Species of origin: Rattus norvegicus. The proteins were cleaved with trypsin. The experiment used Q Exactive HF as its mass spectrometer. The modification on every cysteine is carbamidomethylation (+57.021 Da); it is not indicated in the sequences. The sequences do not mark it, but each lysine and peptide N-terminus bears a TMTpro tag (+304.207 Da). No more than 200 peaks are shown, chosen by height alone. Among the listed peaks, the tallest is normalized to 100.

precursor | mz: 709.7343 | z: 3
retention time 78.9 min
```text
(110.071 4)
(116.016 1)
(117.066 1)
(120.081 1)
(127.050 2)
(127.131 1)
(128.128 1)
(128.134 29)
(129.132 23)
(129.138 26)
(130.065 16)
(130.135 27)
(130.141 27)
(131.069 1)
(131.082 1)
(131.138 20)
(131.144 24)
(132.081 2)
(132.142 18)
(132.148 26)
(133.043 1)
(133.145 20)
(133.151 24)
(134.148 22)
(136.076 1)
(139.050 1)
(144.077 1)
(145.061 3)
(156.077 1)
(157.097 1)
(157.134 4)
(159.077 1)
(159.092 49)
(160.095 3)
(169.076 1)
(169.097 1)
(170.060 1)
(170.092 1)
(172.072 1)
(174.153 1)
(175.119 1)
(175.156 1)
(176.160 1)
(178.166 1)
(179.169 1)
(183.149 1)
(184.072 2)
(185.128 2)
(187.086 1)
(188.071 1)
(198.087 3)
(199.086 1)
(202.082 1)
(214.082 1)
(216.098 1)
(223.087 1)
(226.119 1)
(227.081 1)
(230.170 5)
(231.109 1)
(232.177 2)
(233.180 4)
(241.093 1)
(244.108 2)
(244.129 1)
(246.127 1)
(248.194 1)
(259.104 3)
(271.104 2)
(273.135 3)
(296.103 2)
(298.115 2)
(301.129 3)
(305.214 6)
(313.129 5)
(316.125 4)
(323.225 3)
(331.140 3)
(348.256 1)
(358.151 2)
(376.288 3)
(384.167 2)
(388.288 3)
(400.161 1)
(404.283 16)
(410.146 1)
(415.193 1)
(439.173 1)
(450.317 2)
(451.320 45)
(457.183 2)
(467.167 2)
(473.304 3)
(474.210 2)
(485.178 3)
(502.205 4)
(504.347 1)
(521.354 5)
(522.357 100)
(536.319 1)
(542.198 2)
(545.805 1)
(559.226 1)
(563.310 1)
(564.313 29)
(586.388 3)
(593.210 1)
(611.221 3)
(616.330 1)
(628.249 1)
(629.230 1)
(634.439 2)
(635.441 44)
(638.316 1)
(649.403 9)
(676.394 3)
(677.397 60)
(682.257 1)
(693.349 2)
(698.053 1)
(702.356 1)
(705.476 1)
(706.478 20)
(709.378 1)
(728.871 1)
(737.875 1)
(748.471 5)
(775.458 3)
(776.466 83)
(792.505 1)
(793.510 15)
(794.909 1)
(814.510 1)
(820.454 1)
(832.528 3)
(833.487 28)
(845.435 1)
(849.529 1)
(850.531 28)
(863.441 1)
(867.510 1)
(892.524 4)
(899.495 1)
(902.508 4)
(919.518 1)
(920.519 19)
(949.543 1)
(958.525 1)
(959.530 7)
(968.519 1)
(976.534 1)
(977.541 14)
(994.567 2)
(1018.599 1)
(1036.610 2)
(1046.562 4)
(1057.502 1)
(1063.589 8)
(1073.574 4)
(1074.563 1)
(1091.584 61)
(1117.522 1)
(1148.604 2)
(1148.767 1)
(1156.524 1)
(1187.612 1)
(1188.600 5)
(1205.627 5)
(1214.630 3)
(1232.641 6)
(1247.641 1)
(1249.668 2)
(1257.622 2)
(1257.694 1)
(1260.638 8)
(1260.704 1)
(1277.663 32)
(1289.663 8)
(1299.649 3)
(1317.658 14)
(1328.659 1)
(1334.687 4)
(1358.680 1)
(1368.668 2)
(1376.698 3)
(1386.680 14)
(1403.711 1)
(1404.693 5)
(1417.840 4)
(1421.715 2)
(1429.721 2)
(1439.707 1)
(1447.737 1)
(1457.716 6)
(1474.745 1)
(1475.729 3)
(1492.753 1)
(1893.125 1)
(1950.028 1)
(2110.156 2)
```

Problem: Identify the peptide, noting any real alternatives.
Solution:
1. VCIVGSGNWGSAIAK: near certain, 99%

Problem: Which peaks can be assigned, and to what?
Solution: [(117.066, "internal GS-CO"), (127.050, "internal GS-H2O"), (127.131, "tag reporter"), (128.128, "tag reporter"), (128.134, "tag reporter"), (129.132, "tag reporter"), (129.138, "tag reporter"), (130.135, "tag reporter"), (130.141, "tag reporter"), (131.082, "internal SA-CO"), (131.138, "tag reporter"), (131.144, "tag reporter"), (132.142, "tag reporter"), (132.148, "tag reporter"), (133.043, "C(cam) immonium"), (133.145, "tag reporter"), (133.151, "tag reporter"), (134.148, "tag reporter"), (144.077, "internal GN-CO"), (145.061, "internal GS"), (157.097, "internal VG"), (157.134, "internal AI-CO"), (159.077, "internal SA"), (159.092, "W immonium"), (160.095, "W immonium isotope"), (172.072, "internal GN"), (184.072, "internal GSG-H2O"), (185.128, "internal AI"), (198.087, "internal GSA-H2O"), (202.082, "internal GSG"), (216.098, "internal GSA"), (226.119, "internal VGS-H2O"), (241.093, "internal SGN-H2O"), (244.108, "internal WG"), (244.129, "internal VGS"), (259.104, "internal SGN"), (273.135, "internal NW-CO"), (301.129, "internal NW"), (305.214, "tag ion"), (313.129, "internal WGS-H2O"), (316.125, "internal GSGN"), (331.140, "internal WGS"), (358.151, "internal GNW"), (376.288, "a1"), (404.283, "b1"), (451.320, "y1"), (504.347, "y2-H2O"), (522.357, "y2"), (536.319, "a2"), (564.313, "b2"), (635.441, "y3"), (649.403, "a3"), (677.397, "b3"), (706.478, "y4"), (748.471, "a4"), (776.466, "b4"), (793.510, "y5"), (832.528, "y6-H2O"), (833.487, "b5"), (850.531, "y6"), (892.524, "a6"), (902.508, "b6-H2O"), (920.519, "b6"), (949.543, "a7"), (959.530, "b7-H2O"), (977.541, "b7"), (1018.599, "y7-H2O"), (1036.610, "y7"), (1063.589, "a8"), (1073.574, "b8-H2O"), (1074.563, "b8-NH3"), (1091.584, "b8"), (1249.668, "a9"), (1260.638, "b9-NH3"), (1277.663, "b9"), (1317.658, "b10-NH3"), (1334.687, "b10"), (1403.711, "b11-H2O"), (1404.693, "b11-NH3"), (1421.715, "b11"), (1474.745, "b12-H2O"), (1475.729, "b12-NH3"), (1492.753, "b12")]

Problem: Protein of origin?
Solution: Glycerol-3-phosphate dehydrogenase [NAD(+)], cytoplasmic (Gpd1, O35077), residues 6 to 20.

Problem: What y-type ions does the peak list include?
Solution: y1, y2, y3, y4, y5, y6 and y7.